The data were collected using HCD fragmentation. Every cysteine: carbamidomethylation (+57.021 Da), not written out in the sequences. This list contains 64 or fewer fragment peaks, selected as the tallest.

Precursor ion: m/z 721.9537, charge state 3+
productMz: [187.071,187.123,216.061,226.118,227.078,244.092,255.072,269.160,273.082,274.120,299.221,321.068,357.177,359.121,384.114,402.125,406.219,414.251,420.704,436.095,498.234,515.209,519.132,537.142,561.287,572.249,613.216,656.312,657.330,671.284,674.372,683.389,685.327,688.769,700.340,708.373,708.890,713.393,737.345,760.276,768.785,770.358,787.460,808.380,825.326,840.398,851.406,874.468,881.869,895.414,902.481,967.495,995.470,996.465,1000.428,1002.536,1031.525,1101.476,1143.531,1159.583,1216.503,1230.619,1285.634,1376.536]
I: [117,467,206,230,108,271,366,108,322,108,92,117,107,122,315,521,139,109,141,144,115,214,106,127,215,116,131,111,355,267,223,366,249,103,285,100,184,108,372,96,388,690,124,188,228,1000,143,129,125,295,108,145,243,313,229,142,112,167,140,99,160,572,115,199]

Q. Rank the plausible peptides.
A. [+43.0058]-DGGELLCCDTCPSSYHIH (0.99)

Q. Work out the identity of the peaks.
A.
269.16,y2+
406.22,y3+
656.31,y5+
840.40,y7+
420.70,y7++
1000.43,y8+
1101.48,y9+
1216.50,y10+
1376.54,y11+
688.77,y11++
768.79,y12++
825.33,y13++
881.87,y14++
216.06,b2+
273.08,b3+
402.13,b4+
515.21,b5+
255.07,b3-H2O+
384.11,b4-H2O+
244.09,internal GGE
357.18,internal GGEL
436.10,internal CCD
537.14,internal CCDT
572.25,internal PSSYH
685.33,internal PSSYHI